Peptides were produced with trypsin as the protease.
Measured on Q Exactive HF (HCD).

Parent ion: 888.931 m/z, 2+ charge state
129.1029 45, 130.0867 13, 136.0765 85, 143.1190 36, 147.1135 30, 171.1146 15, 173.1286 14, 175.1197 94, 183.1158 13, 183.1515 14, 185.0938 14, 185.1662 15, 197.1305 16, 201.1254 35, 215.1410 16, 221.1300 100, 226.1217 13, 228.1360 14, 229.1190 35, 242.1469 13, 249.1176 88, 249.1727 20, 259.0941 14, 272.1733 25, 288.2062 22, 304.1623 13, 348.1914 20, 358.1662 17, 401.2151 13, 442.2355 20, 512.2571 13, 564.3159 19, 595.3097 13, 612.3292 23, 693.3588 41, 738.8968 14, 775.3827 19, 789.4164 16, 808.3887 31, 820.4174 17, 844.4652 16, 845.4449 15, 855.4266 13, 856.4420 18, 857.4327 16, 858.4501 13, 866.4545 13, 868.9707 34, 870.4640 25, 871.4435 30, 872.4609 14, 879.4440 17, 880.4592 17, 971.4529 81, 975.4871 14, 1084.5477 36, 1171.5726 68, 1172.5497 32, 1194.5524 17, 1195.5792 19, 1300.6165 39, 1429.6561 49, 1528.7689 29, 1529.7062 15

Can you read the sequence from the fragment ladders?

Precursor (2+) at m/z 888.931: neutral mass 1775.847 Da.

y series (read from the C-terminus; start 19.018, water plus a proton):
y1 175.1197: +156.1019 = R
y2 304.1623: +129.0426 = E
y4 564.3159: +260.1536 = possibly F + L/I (order not shown)
y5 693.3588: +129.0429 = E
y6 808.3887: +115.0299 = a mass that would fit D
y7 971.4529: +163.0642 = Y
y8 1084.5477: +113.0948 = L/I
y9 1171.5726: +87.0249 = S
y10 1300.6165: +129.0439 = E
y11 1429.6561: +129.0396 = E
From the end of the y ladder to the whole peptide (MH+): 347.20 = residues not identified by this step

That gives <gap 347.20>EESLY<gap 115.0299>E<gap 260.1536>ER; these steps do not settle the rest. Each L may be isoleucine.

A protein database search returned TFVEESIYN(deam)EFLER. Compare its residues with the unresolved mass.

347.20 = TFV (calculated 347.185)
115.0299 = N(deam) (calculated 115.027)
260.1536 = FL (calculated 260.152)
Calculated mass 1775.825 Da; observed 1775.847 Da.

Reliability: 98%
Peak identities: 136.0765 [imm(Y)], 175.1197 [y1], 221.1300 [a2], 304.1623 [y2], 348.1914 [b3], 564.3159 [y4], 693.3588 [y5], 808.3887 [y6], 971.4529 [y7], 1084.5477 [y8], 1171.5726 [y9], 1300.6165 [y10], 1429.6561 [y11]